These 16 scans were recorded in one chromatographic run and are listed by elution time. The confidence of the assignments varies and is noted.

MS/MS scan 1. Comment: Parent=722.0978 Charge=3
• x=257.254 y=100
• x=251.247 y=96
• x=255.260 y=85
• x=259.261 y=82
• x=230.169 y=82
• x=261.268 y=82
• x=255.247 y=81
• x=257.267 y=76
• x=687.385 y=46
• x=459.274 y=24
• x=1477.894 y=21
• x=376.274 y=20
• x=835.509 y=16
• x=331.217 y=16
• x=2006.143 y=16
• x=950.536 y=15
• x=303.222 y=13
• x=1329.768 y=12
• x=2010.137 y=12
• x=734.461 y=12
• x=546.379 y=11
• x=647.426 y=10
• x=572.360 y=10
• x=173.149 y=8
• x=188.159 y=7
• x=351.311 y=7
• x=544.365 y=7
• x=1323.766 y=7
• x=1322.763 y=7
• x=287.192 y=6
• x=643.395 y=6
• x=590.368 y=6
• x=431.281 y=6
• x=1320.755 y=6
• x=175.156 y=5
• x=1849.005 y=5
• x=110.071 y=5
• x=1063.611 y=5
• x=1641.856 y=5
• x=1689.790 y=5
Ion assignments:
376.274: y1
546.379: y3
647.426: y4
734.461: y5
835.509: y6
950.536: y7
1063.611: y8
1477.894: y10
331.217: b1
459.274: b2
572.360: b3
687.385: b4
1329.768: b8
303.222: a1
431.281: a2
544.365: a3
643.395: int. LN[Deamidated]GK[TMT6plex]
230.169: whole tag
Peptide candidates: {"[TMT6plex]-TQLN[Deamidated]GK[TMT6plex]IDTSTGLK[TMT6plex]": "fairly confident"}
Chemical formula: C86[13C]12H169N20[15N]3O30
Mass error: -0.2 ppm
Intensity explained: 32%
Protein match: Uncharacterized protein (MGAL_10B092382B, A0A8B6HP92)

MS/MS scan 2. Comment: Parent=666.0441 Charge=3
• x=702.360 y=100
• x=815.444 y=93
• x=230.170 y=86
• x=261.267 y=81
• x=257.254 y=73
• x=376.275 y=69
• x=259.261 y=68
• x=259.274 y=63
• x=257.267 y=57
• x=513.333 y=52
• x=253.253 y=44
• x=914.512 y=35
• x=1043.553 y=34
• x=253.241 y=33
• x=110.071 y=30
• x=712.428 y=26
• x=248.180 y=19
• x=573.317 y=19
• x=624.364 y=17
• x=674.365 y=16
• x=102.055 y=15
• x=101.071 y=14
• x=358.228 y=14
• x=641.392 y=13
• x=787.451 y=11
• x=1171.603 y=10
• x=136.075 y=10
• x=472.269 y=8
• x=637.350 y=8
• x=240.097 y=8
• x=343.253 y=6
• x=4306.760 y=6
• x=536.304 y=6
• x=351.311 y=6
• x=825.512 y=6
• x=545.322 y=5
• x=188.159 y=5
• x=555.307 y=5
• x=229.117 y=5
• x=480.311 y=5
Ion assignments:
376.275: y1
513.333: y2
641.392: y3
712.428: y4
825.512: y5
358.228: b1
472.269: b2
573.317: b3
702.360: b4
815.444: b5
914.512: b6
1043.553: b7
1171.603: b8
624.364: y3-NH3
555.307: b3-H2O
545.322: a3
674.365: a4
787.451: a5
229.117: int. VE
101.071: Q immonium
102.055: E immonium
110.071: H immonium
230.170: whole tag
Peptide candidates: {"[TMT6plex]-QNTELVEQLAQHK[TMT6plex]": "leaning"}

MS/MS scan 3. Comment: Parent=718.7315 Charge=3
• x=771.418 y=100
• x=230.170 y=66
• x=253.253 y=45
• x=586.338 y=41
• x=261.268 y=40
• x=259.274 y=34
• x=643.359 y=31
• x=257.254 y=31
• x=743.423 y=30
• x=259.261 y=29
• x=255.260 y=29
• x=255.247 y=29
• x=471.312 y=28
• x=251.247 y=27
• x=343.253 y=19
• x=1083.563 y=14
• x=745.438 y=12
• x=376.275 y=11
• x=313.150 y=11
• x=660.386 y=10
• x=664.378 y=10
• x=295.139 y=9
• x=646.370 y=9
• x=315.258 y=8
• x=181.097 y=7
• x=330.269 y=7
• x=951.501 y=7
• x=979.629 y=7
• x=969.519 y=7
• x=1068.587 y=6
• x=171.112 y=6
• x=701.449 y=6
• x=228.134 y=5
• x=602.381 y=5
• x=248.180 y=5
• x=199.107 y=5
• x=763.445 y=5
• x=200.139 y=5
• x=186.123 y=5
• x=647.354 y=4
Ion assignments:
376.275: y1
664.378: y4
763.445: y5
343.253: b1
471.312: b2
951.501: b7
646.370: y4-H2O
647.354: y4-NH3
745.438: y5-H2O
315.258: a1
230.170: whole tag
Peptide candidates: {"[TMT6plex]-IQN[Ammonia-loss]GQPTNINVVSSNK[TMT6plex]": "doubtful", "[TMT6plex]-IQNGQ[Ammonia-loss]PTNINVVSSNK[TMT6plex]": "doubtful"}
Same sequence; the site is what is uncertain.

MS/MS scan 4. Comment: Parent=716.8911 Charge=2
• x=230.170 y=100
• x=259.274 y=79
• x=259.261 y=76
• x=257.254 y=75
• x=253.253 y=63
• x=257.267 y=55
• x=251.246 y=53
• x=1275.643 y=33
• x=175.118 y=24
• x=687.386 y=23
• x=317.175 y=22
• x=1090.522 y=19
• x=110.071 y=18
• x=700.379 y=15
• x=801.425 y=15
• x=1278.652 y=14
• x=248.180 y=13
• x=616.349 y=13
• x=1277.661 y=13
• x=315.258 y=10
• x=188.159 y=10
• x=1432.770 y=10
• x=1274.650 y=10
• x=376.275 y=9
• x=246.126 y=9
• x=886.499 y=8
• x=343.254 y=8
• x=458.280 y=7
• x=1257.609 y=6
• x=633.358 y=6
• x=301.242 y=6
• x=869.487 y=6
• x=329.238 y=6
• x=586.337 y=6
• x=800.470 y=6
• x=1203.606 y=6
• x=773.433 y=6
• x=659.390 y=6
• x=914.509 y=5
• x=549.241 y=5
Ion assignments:
175.118: y1
1090.522: y10
343.254: b1
586.337: b4
700.379: b5
801.425: b6
914.509: b7
315.258: a1
773.433: a6
1432.770: prec
230.170: whole tag
Peptide candidates: {"[TMT6plex]-IGGENTLAC[Carbamidomethyl]LR": "fairly confident"}
Chemical formula: C57[13C]4H106N17[15N]O19S
Mass error: -2.1 ppm
Intensity explained: 25%
Protein match: Succinate dehydrogenase [ubiquinone] iron-sulfur subunit, mitochondrial (MGAL_10B013957, A0A8B6BH70)
Specificity: one end was not made by the enzyme

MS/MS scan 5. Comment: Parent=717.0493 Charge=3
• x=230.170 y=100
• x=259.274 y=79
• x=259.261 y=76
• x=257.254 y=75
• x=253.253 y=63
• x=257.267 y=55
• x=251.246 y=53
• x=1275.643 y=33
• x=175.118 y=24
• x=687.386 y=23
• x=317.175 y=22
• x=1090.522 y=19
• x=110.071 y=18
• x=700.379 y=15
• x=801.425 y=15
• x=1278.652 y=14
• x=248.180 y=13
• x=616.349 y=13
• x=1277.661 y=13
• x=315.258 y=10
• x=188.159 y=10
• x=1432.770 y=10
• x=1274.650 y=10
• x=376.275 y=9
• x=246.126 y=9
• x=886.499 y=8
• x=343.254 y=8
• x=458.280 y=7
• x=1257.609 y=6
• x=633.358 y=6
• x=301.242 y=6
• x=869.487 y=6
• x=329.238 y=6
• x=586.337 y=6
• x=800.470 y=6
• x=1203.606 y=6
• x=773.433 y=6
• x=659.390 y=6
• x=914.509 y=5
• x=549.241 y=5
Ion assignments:
175.118: y1
633.358: y5
329.238: b1
458.280: b2
616.349: b4
687.386: b5
800.470: b6
869.487: b7-H2O
301.242: a1
659.390: a5
110.071: H immonium
230.170: whole tag
Peptide candidates: {"[TMT6plex]-VETGALSWENTVHHIAR": "fairly confident"}
Chemical formula: C92[13C]4H150N27[15N]O28
Mass error: -0.8 ppm
Intensity explained: 25%

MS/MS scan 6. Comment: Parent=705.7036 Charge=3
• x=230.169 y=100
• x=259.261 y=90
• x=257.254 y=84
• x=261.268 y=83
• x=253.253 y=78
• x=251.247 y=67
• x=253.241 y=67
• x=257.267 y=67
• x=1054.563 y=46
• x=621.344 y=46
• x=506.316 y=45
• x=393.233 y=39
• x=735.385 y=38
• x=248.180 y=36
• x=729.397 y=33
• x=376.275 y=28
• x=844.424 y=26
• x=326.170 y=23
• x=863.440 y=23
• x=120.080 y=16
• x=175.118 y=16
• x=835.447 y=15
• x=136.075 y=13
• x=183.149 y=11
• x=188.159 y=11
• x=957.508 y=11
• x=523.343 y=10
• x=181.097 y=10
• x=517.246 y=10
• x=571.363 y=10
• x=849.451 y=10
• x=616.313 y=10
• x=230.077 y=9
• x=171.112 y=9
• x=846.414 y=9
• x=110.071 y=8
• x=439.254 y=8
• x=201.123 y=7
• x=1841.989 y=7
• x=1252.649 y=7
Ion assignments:
175.118: y1
517.246: y4
616.313: y5
729.397: y6
844.424: y7
957.508: y8
1054.563: y9
1252.649: y11
393.233: b1
506.316: b2
621.344: b3
735.385: b4
863.440: b5
846.414: b5-NH3
835.447: a5
326.170: int. PID
439.254: int. PIDI
136.075: Y immonium
230.169: whole tag
Peptide candidates: {"[TMT6plex]-YIN[Deamidated]NQPTPIDIVNNNR": "confident"}
Chemical formula: C89[13C]4H148N25[15N]O30
Mass error: -3.3 ppm
Intensity explained: 42%
Protein match: Hemicentin (MGAL_10B047027, A0A8B6FU41)

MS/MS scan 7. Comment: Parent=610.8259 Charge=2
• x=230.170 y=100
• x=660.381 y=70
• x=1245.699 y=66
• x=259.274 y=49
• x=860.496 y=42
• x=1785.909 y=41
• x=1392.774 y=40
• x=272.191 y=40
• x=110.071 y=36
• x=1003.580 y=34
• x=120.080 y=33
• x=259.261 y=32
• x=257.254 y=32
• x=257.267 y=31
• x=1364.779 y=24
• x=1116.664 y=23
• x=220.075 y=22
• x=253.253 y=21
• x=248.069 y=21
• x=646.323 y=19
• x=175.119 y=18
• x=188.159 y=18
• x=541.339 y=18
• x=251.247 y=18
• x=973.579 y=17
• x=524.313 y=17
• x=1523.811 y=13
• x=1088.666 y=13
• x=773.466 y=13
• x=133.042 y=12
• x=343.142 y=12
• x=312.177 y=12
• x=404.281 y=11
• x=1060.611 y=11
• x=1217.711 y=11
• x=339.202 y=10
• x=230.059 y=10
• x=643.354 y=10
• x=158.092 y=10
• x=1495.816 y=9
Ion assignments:
175.119: y1
660.381: y5
773.466: y6
860.496: y7
973.579: y8
1060.611: y9
248.069: b2
158.092: y1-NH3
643.354: y5-NH3
230.059: b2-H2O
343.142: b3-H2O
133.042: a1
220.075: a2
339.202: int. PLQ
120.080: F immonium
Peptide candidates: {"C[Carbamidomethyl]SLSLPLQFR": "confident"}
Chemical formula: C54H89N15O15S
Mass error: -0.9 ppm
Intensity explained: 30%
Protein match: Leucine-rich PPR motif-containing protein, mitochondrial (MGAL_10B060224, A0A8B6CJW3)

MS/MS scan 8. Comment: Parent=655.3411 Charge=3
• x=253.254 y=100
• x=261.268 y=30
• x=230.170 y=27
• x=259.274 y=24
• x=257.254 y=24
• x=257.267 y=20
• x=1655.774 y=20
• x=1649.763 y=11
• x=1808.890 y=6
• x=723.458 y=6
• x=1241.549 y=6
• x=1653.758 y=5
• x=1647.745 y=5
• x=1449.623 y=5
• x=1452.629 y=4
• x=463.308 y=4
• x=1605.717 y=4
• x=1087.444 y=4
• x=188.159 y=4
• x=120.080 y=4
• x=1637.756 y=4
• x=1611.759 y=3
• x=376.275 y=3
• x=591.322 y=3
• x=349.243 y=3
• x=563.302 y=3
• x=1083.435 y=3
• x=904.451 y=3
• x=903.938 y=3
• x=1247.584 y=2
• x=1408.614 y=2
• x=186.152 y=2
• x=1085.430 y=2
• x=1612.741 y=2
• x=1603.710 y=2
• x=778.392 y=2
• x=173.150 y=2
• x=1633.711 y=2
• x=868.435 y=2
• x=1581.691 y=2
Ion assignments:
376.275: y1
463.308: y2
723.458: y4
563.302: b3
778.392: b5
1241.549: b9
349.243: a1
120.080: F immonium
230.170: whole tag
Peptide candidates: {"[TMT6plex]-FGETNQTPDFLSK[TMT6plex] with a sodium ion in place of a proton (+21.982 Da); the site is not settled": "tentative"}

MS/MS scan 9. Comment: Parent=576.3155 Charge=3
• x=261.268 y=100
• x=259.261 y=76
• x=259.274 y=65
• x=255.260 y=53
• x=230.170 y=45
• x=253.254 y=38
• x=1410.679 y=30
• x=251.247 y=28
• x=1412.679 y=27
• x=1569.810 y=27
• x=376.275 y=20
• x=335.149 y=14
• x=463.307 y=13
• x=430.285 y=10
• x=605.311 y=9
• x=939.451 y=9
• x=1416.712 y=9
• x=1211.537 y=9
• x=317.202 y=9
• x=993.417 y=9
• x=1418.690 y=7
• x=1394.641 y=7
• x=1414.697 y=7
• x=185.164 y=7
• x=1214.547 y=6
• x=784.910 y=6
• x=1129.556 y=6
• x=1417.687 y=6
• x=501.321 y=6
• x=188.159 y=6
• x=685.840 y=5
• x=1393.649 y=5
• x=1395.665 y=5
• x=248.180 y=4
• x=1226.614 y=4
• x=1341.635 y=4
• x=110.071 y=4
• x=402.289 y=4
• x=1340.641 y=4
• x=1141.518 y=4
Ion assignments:
376.275: y1
463.307: y2
1226.614: y8
317.202: b1
430.285: b2
501.321: b3
402.289: a2
230.170: whole tag
Peptide candidates: {"[TMT6plex]-SLAPTWEDLSK[TMT6plex] + a sodium ion in place of a proton (+21.982 Da) (site open)": "tentative"}

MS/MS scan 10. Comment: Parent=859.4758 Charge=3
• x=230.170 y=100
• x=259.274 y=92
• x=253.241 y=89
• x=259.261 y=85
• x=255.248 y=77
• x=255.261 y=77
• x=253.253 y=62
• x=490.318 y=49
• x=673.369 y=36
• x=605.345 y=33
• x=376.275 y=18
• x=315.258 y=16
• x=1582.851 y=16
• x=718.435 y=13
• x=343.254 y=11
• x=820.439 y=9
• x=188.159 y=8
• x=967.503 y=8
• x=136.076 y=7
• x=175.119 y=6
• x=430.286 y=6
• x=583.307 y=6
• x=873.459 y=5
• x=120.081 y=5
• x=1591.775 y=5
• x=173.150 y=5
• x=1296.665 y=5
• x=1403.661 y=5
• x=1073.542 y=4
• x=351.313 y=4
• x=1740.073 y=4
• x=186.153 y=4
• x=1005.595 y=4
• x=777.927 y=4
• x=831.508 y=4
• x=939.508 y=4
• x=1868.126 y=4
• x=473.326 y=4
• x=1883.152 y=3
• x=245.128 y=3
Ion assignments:
376.275: y1
490.318: y2
605.345: y3
718.435: y4
831.508: y5
343.254: b1
430.286: b2
673.369: b4
820.439: b5
967.503: b6
1582.851: b9
873.459: b10++
315.258: a1
939.508: a6
120.081: F immonium
136.076: Y immonium
230.170: whole tag
Peptide candidates: {"[TMT6plex]-LSQDFFK[TMT6plex]EEYILN[Deamidated]NK[TMT6plex]": "confident"}
Chemical formula: C111[13C]12H189N22[15N]3O34
Mass error: -3.4 ppm
Intensity explained: 38%
Protein match: 3-hydroxyisobutyryl-CoA hydrolase, mitochondrial (MGAL_10B003007, A0A8B6DLS0)

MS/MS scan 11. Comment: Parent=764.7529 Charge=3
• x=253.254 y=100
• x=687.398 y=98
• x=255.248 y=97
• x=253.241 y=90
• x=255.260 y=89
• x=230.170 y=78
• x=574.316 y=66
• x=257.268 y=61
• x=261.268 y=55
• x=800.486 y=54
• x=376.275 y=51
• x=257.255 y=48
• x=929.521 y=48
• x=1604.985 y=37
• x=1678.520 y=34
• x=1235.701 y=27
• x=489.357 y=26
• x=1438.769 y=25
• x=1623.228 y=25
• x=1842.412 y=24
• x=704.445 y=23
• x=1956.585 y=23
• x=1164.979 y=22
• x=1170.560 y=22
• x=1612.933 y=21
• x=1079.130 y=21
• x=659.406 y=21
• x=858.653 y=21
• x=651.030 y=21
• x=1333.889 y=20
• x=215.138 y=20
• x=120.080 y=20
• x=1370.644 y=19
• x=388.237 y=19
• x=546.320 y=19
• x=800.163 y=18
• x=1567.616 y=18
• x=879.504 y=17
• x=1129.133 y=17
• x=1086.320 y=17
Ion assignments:
376.275: y1
489.357: y2
704.445: y4
388.237: b2
574.316: b3
687.398: b4
800.486: b5
929.521: b6
546.320: a3
659.406: a4
230.170: whole tag
Peptide candidates: {"[TMT6plex]-GTWILEIEN[Deamidated]GASSSQLK[TMT6plex]": "fairly confident"}
Chemical formula: C96[13C]8H168N22[15N]2O33
Mass error: -2.0 ppm
Intensity explained: 33%
Protein match: Furin (MGAL_10B090689, A0A8B6C6S7)

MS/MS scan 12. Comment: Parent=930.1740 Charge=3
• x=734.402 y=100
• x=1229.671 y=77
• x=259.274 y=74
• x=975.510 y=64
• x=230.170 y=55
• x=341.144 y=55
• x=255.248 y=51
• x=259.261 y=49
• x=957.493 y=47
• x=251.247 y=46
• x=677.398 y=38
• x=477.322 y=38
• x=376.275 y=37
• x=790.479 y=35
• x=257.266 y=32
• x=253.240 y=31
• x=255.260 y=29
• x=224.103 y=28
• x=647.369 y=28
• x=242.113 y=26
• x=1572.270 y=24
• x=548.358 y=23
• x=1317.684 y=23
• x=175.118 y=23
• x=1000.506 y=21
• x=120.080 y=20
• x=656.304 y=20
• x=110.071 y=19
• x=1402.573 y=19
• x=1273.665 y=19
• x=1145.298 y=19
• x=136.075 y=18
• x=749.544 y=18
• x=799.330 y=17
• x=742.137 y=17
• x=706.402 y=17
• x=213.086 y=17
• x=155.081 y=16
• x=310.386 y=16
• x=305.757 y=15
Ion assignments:
376.275: y1
477.322: y2
548.358: y3
677.398: y4
790.479: y5
1229.671: y9
647.369: b5
734.402: b6
975.510: b9
1317.684: b13
957.493: b9-H2O
706.402: a6
155.081: int. PG
213.086: int. PD
224.103: int. GSP-H2O
242.113: int. GSP
341.144: int. PDQ
120.080: F immonium
230.170: whole tag
Peptide candidates: {"[TMT6plex]-VGGFGSPGSIAASEIPDQVIEATK[TMT6plex]": "fairly confident"}
Chemical formula: C118[13C]8H204N28[15N]2O40
Mass error: -2.1 ppm
Intensity explained: 56%
Protein match: Cystatin domain-containing protein (MGAL_10B014827, A0A8B6GXU9)
Specificity: one end was not made by the enzyme

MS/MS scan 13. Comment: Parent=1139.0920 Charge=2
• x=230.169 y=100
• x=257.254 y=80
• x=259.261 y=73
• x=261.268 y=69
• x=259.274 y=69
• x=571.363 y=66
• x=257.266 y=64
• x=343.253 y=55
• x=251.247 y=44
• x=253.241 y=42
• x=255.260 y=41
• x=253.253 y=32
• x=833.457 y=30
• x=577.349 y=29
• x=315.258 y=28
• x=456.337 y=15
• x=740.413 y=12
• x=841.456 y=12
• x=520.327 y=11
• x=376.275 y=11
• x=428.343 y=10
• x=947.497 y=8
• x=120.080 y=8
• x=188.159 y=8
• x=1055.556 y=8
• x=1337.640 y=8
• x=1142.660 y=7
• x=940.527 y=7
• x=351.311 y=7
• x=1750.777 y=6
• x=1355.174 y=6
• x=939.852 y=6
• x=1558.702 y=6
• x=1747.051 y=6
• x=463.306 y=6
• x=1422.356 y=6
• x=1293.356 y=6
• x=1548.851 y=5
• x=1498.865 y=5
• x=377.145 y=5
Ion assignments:
376.275: y1
463.306: y2
520.327: y3
577.349: y4
740.413: y5
841.456: y6
940.527: y7
1055.556: y8
343.253: b1
456.337: b2
571.363: b3
833.457: b5
947.497: b6
315.258: a1
428.343: a2
377.145: int. FN[Deamidated]N
120.080: F immonium
230.169: whole tag
Peptide candidates: {"[TMT6plex]-LIDFN[Deamidated]NQFDVTYGGSK[TMT6plex]": "fairly confident"}
Chemical formula: C98[13C]8H159N21[15N]2O32
Mass error: -1.6 ppm
Intensity explained: 42%

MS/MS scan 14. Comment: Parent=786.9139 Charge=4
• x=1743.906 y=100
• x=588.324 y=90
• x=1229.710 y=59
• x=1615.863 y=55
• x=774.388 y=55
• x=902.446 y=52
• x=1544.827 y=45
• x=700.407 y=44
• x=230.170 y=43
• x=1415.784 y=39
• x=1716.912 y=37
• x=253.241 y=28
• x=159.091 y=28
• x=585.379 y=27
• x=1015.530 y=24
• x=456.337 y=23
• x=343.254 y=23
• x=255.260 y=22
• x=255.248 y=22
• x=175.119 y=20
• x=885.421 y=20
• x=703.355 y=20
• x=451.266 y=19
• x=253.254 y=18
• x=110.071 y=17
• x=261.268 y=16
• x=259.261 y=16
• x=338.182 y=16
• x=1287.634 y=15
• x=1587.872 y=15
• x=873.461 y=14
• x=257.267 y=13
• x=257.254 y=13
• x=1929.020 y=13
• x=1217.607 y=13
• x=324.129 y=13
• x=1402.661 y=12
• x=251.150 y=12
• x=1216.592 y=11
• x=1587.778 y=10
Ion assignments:
175.119: y1
338.182: y2
451.266: y3
588.324: y4
703.355: y5
774.388: y6
902.446: y7
1015.530: y8
1216.592: y10
1287.634: y11
343.254: b1
456.337: b2
585.379: b3
700.407: b4
1229.710: b7
1415.784: b8
1544.827: b9
1615.863: b10
1929.020: b13
885.421: y7-NH3
1587.872: a10
251.150: int. HL
324.129: int. ADH
110.071: H immonium
159.091: W immonium
230.170: whole tag
Peptide candidates: {"[TMT6plex]-LLEN[Deamidated]GDK[TMT6plex]WEAEIASNLQADHLYR": "confident"}
Chemical formula: C134[13C]8H220N34[15N]2O44
Mass error: -0.9 ppm
Intensity explained: 71%
Protein match: NADH dehydrogenase (Ubiquinone) Fe-S protein 8 (MGAL_10B048835, A0A8B6F6S0)

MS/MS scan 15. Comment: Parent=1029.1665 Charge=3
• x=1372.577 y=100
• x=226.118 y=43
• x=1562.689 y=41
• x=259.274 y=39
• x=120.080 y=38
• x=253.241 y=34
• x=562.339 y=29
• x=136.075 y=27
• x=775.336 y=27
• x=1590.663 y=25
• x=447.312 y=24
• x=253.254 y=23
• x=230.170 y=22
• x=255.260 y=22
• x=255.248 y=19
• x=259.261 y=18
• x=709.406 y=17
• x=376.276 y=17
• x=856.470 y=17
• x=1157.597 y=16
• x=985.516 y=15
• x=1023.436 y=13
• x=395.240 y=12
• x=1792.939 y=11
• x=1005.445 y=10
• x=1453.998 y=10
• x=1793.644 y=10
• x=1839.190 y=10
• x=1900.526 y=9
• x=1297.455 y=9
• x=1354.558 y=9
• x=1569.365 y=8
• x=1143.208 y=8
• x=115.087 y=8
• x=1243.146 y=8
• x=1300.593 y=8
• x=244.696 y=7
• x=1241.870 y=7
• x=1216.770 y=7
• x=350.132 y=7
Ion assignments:
376.276: y1
447.312: y2
562.339: y3
709.406: y4
856.470: y5
985.516: y6
1157.597: y8
775.336: b6
1372.577: b11
1590.663: b13
1005.445: b8-H2O
1354.558: b11-H2O
1562.689: a13
226.118: int. PQ
350.132: int. YAD
120.080: F immonium
136.075: Y immonium
230.170: whole tag
Peptide candidates: {"ENYRPDFTYADFAPQLTAEFFDAK[TMT6plex]": "fairly confident"}
Chemical formula: C141[13C]4H202N31[15N]O43
Mass error: +2.2 ppm
Intensity explained: 62%
Protein match: alpha-L-fucosidase (MGAL_10B001413, A0A8B6EZJ5)

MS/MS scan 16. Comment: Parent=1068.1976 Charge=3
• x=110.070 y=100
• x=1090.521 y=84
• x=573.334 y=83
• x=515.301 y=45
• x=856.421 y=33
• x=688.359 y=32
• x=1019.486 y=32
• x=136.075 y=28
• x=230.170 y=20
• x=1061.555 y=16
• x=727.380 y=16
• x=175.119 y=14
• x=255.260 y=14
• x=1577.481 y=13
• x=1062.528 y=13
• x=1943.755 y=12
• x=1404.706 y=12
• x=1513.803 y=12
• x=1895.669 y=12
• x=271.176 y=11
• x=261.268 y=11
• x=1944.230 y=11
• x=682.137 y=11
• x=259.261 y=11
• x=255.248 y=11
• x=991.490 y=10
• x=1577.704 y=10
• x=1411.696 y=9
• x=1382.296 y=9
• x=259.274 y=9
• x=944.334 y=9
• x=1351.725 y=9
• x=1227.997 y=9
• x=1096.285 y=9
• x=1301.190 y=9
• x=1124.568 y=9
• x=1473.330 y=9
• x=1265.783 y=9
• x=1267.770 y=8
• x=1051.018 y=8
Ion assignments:
175.119: y1
573.334: y5
688.359: y6
1061.555: y9
515.301: b3
727.380: b5
856.421: b6
1019.486: b7
1090.521: b8
271.176: y2-NH3
991.490: a7
1062.528: prec-NH3+++
110.070: H immonium
136.075: Y immonium
230.170: whole tag
Peptide candidates: {"[TMT6plex]-LGDPDEYAHMVQTIVENPYLN[Deamidated]GEVIR": "fairly confident"}
Chemical formula: C139[13C]4H221N34[15N]O46S
Mass error: -4.5 ppm
Intensity explained: 68%
Protein match: 3-hydroxyacyl-CoA dehydrogenase type-2 (U3GM45)

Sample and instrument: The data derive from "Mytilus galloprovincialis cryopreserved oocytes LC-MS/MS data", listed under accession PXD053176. Organism(s): Mytilus galloprovincialis. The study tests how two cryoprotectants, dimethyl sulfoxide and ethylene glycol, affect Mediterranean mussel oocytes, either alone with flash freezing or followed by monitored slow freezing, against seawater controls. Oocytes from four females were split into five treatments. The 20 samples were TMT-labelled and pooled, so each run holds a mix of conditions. Sample details: material: oocytes; multiplexed conditions: seawater control, DMSO 1.5 M, ethylene glycol 1.5 M, each cryoprotectant with flash freezing or monitored slow freezing; fraction: 5. Digestion enzyme: trypsin. The data come from LTQ Orbitrap Elite.